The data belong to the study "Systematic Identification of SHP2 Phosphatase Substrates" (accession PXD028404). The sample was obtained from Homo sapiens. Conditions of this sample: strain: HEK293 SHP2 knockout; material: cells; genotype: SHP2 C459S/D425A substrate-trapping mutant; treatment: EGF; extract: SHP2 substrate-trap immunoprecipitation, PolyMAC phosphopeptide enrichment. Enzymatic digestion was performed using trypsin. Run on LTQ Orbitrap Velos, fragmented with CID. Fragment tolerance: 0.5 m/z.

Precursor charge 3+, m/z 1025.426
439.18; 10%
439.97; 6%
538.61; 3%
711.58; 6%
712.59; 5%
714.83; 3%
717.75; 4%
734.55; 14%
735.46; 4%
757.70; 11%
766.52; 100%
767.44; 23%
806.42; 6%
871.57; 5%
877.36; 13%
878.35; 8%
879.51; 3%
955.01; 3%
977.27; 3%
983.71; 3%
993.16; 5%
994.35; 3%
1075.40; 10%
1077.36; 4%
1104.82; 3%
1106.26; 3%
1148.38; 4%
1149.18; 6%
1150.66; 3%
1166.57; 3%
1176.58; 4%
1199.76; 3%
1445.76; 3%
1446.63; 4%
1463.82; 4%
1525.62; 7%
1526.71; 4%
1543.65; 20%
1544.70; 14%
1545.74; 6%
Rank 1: YSLADQTSGDQS[+79.9663]PLPPC[+58.0055]TPTPPC[+58.0055]AEM[+15.9949]R
Chance of being right: 0.90
From protein: Tyrosine-protein phosphatase non-receptor type 11 (PTPN11, Q06124); Taxon: Homo sapiens; Observed mass: 3073.256 Da
Explained peaks:
y13^2 766.52
b14 1543.65
b14+i 1544.70
y7 877.36
y13-H2O^2 or y13-NH3^2 757.70
y9 1075.40
y7^2 439.18
y7+i 878.35
b14-H2O 1525.62
y15^2 871.57
y12^2 717.75
y10 1176.58
b14-H2O+i 1526.71
b14-H3PO4 1445.76
y19^2 1104.82
y16^2 955.01
b11 1166.57